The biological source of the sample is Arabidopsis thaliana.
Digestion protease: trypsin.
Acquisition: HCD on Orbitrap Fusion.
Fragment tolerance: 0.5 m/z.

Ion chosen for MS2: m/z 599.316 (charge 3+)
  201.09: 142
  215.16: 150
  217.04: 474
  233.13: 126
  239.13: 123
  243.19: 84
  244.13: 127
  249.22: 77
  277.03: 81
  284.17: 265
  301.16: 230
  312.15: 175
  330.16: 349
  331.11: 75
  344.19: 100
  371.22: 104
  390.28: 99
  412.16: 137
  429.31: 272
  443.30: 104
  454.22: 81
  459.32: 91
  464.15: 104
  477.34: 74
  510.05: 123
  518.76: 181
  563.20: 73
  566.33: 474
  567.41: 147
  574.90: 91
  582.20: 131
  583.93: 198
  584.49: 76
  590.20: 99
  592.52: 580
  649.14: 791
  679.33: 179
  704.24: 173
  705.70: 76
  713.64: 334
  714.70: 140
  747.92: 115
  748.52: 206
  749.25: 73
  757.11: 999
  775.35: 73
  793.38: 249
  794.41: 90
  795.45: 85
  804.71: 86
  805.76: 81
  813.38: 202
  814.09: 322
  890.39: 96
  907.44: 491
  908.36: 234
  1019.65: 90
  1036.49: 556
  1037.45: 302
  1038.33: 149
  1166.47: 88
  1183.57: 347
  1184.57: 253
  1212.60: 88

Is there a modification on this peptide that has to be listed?
No, none.

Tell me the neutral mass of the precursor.
Mass (neutral) 1794.926 Da, computed as (m/z − 1.00728) × 3.

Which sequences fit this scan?
GILSELFENNIHQGPK, near certain, 99%

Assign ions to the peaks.
y4++ at 215.16; y2 at 244.13; b3 or y3-NH3 at 284.17; y3 at 301.16; b4 at 371.22; y4-NH3 at 412.16; y4 at 429.31; y8++ at 454.22; y9++ at 518.76; y5 at 566.33; y5 isotope at 567.41; y10++ at 592.52; y11++ at 649.14; y6 at 679.33; y12++ at 713.64; b13++ at 748.52; y13++ at 757.11; y7-H2O at 775.35; y7 at 793.38; y7 isotope at 794.41; y14++ at 813.38; y8-NH3 at 890.39; y8 at 907.44; y8 isotope at 908.36; y9 at 1036.49; y9 isotope at 1037.45; y10 at 1183.57; y10 isotope at 1184.57; b11-H2O at 1212.60

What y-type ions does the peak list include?
y2, y3, y4, y5, y6, y7, y8, y9, y10, y11, y12, y13 and y14.

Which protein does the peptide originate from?
Auxin transport protein BIG (BIG, Q9SRU2), residues 3693 to 3708 (shared; other genes: 4).

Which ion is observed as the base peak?
m/z 757.11 corresponds to y13++, i.e. the last 13 residues (SELFENNIHQGPK), charge 2+.

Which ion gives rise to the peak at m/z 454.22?
The identity of the m/z 454.22 peak is y8++: the last 8 residues (NNIHQGPK), charge 2+.